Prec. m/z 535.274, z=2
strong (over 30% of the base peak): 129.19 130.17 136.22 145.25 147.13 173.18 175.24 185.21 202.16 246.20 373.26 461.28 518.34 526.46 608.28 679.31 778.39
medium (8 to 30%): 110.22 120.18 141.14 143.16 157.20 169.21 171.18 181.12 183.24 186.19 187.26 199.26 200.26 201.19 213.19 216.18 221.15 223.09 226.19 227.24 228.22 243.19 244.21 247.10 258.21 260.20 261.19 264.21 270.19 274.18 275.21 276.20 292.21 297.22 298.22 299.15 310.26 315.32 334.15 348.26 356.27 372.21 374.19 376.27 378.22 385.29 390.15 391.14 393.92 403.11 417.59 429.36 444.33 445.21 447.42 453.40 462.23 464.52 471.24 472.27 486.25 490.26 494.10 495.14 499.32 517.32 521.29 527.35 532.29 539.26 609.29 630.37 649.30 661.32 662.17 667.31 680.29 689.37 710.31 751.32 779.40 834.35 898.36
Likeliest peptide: QYVAFASQR - secure, 99%
PTMs: none; Chemical formula: C48H72N14O14; Theoretical neutral mass: 1068.5352 Da; Intensity explained: 22%; Bond coverage: 6 of 8; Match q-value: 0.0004; Organism: Escherichia coli; Order not shown by the fragments: Q1-Y2, S7-Q8
Fragment matches: imm(F) at 120.18 | imm(Y) at 136.22 | y1 at 175.24 | b2-H2O at 274.18 | b2 at 292.21 | y3-H2O at 372.21 | y3 at 390.15 | b3 at 391.14 | y4 at 461.28 | precursor-H2O 2+ at 526.46 | y5 at 608.28 | y6-H2O at 661.32 | y6 at 679.31 | y7 at 778.39 | y7 13C at 779.40

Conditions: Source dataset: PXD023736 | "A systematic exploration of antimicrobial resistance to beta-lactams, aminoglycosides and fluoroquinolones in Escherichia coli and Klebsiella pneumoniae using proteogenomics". Organism(s): Escherichia coli. Clinical Escherichia coli and Klebsiella pneumoniae isolates were profiled by whole genome sequencing, broth microdilution susceptibility testing and shotgun proteomics to see which antimicrobial resistance proteins can be detected by LC-MS/MS and explain resistance to beta-lactams, aminoglycosides and fluoroquinolones. Protein abundances, including porins, were compared between resistant and susceptible isolates. Experimental condition: material: cell pellet; medium: Mueller-Hinton II broth; time: overnight culture. For digestion, trypsin was used. Peptides were fragmented with HCD and the spectra were recorded on Orbitrap Fusion Lumos. Fragment tolerance: 0.5 m/z.